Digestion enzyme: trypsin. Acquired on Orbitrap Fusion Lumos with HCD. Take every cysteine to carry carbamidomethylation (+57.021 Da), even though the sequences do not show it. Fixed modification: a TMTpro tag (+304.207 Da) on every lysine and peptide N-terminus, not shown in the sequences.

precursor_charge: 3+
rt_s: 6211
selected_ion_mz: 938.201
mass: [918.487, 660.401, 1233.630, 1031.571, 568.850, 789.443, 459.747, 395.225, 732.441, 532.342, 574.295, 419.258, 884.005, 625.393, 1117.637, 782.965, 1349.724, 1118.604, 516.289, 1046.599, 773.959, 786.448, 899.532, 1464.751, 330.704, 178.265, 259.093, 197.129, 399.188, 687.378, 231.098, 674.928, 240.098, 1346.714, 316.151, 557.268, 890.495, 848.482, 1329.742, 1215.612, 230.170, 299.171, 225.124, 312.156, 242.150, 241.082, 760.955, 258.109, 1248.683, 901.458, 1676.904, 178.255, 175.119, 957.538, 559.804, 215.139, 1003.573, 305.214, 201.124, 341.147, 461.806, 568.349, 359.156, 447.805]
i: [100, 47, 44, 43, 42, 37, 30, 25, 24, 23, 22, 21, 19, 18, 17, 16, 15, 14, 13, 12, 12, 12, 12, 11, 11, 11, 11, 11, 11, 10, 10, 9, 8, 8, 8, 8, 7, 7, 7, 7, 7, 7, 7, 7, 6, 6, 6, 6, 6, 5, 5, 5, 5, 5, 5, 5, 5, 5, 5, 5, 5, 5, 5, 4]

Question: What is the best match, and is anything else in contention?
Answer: {"KGQVDLVDTMAFLVIPNSTR": "99%"}

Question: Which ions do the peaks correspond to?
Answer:
mz,ion
175.119,y1
305.214,tag ion
316.151,internal VDT
461.806,b3++
557.268,y5-NH3
568.850,b5++
574.295,y5
625.393,b6++
674.928,b7++
687.378,y6
732.441,b8++
773.959,b9-H2O++
782.965,b9++
786.448,y7
848.482,b10++
884.005,b11++
899.532,y8
957.538,b12++
1046.599,y9
1117.637,y10
1248.683,y11
1349.724,y12
1464.751,y13
1676.904,y15

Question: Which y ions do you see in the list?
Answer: y1, y5, y6, y7, y8, y9, y10, y11, y12, y13 and y15.

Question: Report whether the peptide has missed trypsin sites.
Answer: Yes, 1; the enzyme did not cut after K1.